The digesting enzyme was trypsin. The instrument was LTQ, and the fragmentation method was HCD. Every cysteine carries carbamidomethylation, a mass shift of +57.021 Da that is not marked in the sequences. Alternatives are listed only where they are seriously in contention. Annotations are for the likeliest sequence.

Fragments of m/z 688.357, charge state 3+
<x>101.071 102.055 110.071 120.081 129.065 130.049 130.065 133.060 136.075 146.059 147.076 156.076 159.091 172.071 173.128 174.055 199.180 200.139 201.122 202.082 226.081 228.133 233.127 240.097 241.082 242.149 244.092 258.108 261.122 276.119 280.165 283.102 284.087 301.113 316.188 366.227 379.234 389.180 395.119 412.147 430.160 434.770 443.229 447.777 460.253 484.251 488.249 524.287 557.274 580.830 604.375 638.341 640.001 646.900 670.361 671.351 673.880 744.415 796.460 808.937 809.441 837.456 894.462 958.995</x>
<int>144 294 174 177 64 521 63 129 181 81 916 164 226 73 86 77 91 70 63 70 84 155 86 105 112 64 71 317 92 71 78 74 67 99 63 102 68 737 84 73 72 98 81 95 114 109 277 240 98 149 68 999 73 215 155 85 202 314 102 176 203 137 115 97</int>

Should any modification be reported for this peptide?
No modification to report.

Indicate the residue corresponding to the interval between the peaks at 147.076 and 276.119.
A residue mass of 129.043, that of glutamate (E), matches the observed gap of 129.043.

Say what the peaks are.
mz,ion
147.076,y1
276.119,y2
242.149,b2
796.460,b7
524.287,b9^2
580.830,b10^2
638.341,b11^2
744.415,b13^2
808.937,b14^2
837.456,b15^2
894.462,b16^2
958.995,b17^2
129.065,y1-18
130.049,y1-17
258.108,y2-18
430.160,y4-17
172.071,internal GN
200.139,internal QV-28
226.081,internal NE-18
228.133,internal QV
244.092,internal NE
283.102,internal EGN-18
301.113,internal EGN
101.071,immonium Q
102.055,immonium E
110.071,immonium H
809.441,b14^2+i

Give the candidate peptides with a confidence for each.
IQVRLGEHNIDVLEGNEQ
Conf.: confident, 99%

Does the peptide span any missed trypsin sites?
Count: 1. Location: after R4.

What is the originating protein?
Trypsin (P00761, Sus scrofa), residues 54 to 71.

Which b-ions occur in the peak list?
b2, b7, b9, b10, b11, b13, b14, b15, b16 and b17.

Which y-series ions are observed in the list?
y1 and y2.